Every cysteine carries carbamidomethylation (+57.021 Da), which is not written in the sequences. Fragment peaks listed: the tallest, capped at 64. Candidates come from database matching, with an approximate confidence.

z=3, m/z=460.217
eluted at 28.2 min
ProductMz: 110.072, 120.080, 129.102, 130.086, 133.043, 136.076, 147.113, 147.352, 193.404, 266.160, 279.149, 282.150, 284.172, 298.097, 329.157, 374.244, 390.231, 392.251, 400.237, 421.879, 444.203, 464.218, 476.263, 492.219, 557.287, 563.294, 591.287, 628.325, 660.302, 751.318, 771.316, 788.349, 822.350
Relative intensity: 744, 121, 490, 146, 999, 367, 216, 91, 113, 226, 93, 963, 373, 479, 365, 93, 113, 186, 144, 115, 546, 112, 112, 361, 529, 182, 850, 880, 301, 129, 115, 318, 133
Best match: DGRYVCALCHK - confident, 99%
Modifications: only the fixed ones
Elemental formula: C57H91N19O17S2
Backbone bonds with an ion: 8 of 10
Protein's organism: Homo sapiens
Residues the ladder does not order: D1-R3
Peak labels:
mz,ion
147.113,y1
284.172,y2
444.203,y3
557.287,y4
279.149,y4++
628.325,y5
788.349,y6
329.157,b3
492.219,b4
591.287,b5
751.318,b6
822.350,b7
129.102,y1-H2O
130.086,y1-NH3
266.160,y2-H2O
563.294,a5
298.097,internal-CH
476.263,internal-GRYV
110.072,immonium H
133.043,immonium C(cam)
136.076,immonium Y

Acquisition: The sample material stems from Homo sapiens. Cleavage enzyme: trypsin. Fragmentation method: HCD.